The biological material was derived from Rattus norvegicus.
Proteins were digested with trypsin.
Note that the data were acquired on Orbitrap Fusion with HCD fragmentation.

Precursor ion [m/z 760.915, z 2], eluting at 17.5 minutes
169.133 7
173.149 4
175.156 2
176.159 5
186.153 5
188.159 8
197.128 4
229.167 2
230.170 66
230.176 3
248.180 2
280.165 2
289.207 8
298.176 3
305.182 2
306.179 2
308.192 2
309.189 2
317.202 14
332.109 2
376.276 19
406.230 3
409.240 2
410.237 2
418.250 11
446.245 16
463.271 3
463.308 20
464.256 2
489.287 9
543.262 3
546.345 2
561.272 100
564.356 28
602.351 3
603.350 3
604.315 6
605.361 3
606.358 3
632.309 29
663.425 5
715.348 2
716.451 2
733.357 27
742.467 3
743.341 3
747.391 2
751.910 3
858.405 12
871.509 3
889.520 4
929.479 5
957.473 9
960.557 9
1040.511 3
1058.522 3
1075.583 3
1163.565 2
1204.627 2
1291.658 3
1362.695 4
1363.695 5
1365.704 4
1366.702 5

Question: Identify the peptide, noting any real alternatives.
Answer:
1. [TMT6plex]-SEDAEPVTSK[TMT6plex]: 99%

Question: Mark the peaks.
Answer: 376.276: y1+ +K[TMT6plex], 463.308: y2+ +S, 564.356: y3+ +T, 663.425: y4+ +V, 889.520: y6+ +EP, 960.557: y7+ +A, 1075.583: y8+ +D, 1204.627: y9+ +E, 317.202: b1+ +[TMT6plex]-S, 446.245: b2+ +E, 561.272: b3+ +D, 632.309: b4+ +A, 858.405: b6+ +EP, 957.473: b7+ +V, 1058.522: b8+ +T, 546.345: y3-H2O+, 742.467: y5-H2O+, 871.509: y6-H2O+, 543.262: b3-H2O+, 743.341: b5-H2O+, 1040.511: b8-H2O+, 289.207: a1+, 418.250: a2+, 604.315: a4+, 929.479: a7+, 751.910: parent-H2O++, 169.133: internal PV-CO, 197.128: internal PV, 280.165: internal PVT-H2O, 298.176: internal PVT, 230.170: cleaved tag

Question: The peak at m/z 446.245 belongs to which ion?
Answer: The signal at m/z 446.245 corresponds to b2+, namely the first 2 residues (SE), charge 1+.

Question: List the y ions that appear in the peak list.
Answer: y1, y2, y3, y4, y6, y7, y8 and y9.

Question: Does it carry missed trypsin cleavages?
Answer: No, none.

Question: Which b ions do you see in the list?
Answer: b1, b2, b3, b4, b6, b7 and b8.